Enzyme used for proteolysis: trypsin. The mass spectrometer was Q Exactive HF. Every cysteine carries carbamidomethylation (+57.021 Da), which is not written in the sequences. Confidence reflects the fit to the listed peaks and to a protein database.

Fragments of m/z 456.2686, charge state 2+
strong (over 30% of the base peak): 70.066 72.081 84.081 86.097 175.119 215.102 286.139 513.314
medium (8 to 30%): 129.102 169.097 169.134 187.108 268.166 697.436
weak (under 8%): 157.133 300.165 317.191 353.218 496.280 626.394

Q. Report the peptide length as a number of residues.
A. It has 9 residues.

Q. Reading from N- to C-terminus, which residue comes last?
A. Arginine [R].

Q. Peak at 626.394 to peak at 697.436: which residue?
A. That is a gap of 71.042, so it matches alanine (A) (residue mass 71.037).

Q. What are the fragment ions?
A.
imm P: 70.066
imm V: 72.081
imm L/I: 86.097
y1: 175.119
a2: 187.108
b2: 215.102
PVA internal: 268.166
b3: 286.139
y3-NH3: 300.165
y3: 317.191
b5: 496.280
y5: 513.314
y6: 626.394
y7: 697.436

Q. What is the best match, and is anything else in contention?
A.
1. VDALPVAAR, very high, 99%

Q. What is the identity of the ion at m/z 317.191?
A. mz=317.191; ion=y3; description=the last 3 residues (AAR), charge 1+

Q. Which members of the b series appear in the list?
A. b2, b3 and b5.

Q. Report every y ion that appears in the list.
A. y1, y3, y5, y6 and y7.

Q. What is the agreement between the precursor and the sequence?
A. The expected m/z is 456.2691, making the error -1.1 ppm.